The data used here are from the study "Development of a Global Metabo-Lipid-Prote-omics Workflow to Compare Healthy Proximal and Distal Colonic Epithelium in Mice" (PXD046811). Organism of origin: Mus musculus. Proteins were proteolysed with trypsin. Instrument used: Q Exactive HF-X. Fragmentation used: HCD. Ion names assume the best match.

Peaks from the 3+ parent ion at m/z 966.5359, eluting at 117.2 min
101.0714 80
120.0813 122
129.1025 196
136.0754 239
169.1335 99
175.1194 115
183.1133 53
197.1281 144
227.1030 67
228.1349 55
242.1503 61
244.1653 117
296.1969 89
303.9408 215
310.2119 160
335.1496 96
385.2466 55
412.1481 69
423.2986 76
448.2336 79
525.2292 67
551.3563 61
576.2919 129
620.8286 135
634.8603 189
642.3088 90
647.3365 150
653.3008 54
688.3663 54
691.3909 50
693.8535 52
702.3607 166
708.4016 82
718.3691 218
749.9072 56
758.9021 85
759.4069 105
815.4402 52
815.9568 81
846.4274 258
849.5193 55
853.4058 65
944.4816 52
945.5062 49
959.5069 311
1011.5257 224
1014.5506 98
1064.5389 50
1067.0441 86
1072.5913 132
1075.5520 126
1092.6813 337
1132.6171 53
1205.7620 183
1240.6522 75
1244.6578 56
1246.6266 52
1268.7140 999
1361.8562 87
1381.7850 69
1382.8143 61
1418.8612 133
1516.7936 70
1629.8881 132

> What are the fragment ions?
ion	m/z
Q immonium	101.07
Y immonium	136.08
int(PV-CO)	169.13
y1+	175.12
int(PV)	197.13
int(PE)	227.10
int(LQ)	242.15
b3-NH3+	296.20
int(LPV)	310.21
y2+	335.15
int(LLPV)	423.30
y3+	448.23
int(PVLIQ)	551.36
y4+	576.29
b12++	620.83
y11++	634.86
y5+	647.34
b13-NH3++	693.85
b13++	702.36
y6+	718.37
b14-H2O++	749.91
b14++	758.90
b14++ isotope	759.41
b15++	815.44
y7+	846.43
y8+	959.51
b10+	1014.55
y9+	1072.59
b12+	1240.65
y11+	1268.71
y12+	1381.79
b14+	1516.79
b15+	1629.89

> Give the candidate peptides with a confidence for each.
KIAASLQSQSPEYLLPVLIQAAQLC[+57.0215]R
Confidence in the match: near certain

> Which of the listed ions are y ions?
y1, y2, y3, y4, y5, y6, y7, y8, y9, y11 and y12.

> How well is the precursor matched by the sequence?
Taking 966.5354 as the calculated m/z, the error equals +0.5 ppm.